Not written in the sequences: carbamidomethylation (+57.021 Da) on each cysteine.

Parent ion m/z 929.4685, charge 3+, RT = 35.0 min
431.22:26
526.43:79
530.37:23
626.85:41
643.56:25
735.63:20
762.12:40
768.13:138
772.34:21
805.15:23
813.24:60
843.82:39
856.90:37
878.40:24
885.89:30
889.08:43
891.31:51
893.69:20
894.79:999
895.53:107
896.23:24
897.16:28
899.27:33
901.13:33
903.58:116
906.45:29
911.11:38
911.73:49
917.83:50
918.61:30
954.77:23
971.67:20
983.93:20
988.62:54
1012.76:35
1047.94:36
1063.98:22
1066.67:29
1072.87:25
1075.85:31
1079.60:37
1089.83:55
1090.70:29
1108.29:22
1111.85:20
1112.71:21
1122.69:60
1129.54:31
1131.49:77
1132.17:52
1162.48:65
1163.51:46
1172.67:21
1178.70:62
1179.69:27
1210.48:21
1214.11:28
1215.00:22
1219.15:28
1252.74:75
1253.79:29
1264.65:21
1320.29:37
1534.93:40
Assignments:
530.37 y5
643.56 y6 +L
988.62 y9 +N(deam)TE
1252.74 y11 +YT
762.12 y14^2 +GNV
526.43 b5
1264.65 b11
1534.93 b14 +GNV
768.13 b14^2
1253.79 y11+i
Assignment: IIGEIPYDYVTGNVYTN(deam)TELVAGQR
Confidence: 85%
Modifications: deamidation on N17 | Calculated monoisotopic mass: 2785.3810 Da | Error: +0.9 ppm | Protein: inorganic diphosphatase (B2M23_08255, A0AAC9W335) | Residues: 151-175 | Order not shown by the fragments: I1-I5, P6-T11, G12-V14, Y15-T16, N17-E19, V21-R25

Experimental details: Species of origin: Eubacterium limosum. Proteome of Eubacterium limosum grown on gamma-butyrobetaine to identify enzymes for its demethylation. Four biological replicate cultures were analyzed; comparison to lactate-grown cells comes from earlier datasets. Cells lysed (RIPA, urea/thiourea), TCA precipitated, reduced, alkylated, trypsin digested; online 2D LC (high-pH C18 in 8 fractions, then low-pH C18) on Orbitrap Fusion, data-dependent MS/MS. Conditions of this sample: strain: ATCC 8486; genome: CP019962.1; material: cells; treatment: gamma-butyrobetaine as growth substrate; dose: 50 mM; medium: defined anaerobic low salt medium. The proteins had been digested by trypsin. For these measurements the instrument was Orbitrap Fusion. Fragment masses are of low resolution, good to about 0.5 m/z.